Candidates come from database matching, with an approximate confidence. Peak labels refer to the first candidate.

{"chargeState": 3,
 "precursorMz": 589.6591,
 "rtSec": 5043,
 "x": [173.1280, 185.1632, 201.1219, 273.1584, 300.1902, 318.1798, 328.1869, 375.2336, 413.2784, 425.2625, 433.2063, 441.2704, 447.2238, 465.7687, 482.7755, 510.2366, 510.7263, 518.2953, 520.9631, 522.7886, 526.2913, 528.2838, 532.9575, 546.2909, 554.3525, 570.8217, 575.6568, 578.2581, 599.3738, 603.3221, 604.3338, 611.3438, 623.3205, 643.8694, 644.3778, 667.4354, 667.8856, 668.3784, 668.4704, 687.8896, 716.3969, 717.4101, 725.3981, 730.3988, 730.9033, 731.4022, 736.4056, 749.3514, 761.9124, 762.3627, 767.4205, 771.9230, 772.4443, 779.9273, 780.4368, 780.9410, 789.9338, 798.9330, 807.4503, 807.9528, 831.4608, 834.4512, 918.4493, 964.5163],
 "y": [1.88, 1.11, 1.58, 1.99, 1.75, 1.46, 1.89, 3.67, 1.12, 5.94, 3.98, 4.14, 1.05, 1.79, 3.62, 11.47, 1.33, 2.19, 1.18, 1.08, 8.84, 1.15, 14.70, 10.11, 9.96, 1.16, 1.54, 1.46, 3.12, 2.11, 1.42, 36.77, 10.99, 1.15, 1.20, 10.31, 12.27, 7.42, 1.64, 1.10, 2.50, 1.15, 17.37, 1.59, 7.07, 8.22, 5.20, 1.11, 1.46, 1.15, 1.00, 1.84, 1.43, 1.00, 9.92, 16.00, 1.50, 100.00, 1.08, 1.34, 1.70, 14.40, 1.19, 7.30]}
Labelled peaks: 599.3738 is y5, 300.1902 is y5^2, 425.2625 is y7^2 +IH, 482.7755 is y8^2 +D, 526.2913 is y9^2 +S, 611.3438 is y11^2 +GI, 667.8856 is y12^2 +L, 725.3981 is y13^2 +D, 798.9330 is y14^2 +F, 532.9575 is y14^3, 834.4512 is y15^2 +A, 318.1798 is b3 +VAF, 433.2063 is b4 +D, 546.2909 is b5 +L, 716.3969 is b7 +GI, 918.4493 is b9 +SD, 789.9338 is y14-18^2, 528.2838 is b5-18, 518.2953 is a5, 173.1280 is IS-28 internal, 201.1219 is IS internal, 447.2238 is AFDL internal
Hits: {"VAFDLGISDIHPEILK": "99%"}
PTMs: none | Molecular formula: C82H131N19O24 | Theoretical neutral mass: 1765.9614 Da | Error: -3.4 ppm | Matched intensity: 62% | Cleavages seen: 9 of 15

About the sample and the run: Peptides were generated by digestion with trypsin. MS/MS on LTQ Orbitrap Velos, fragmentation by CID.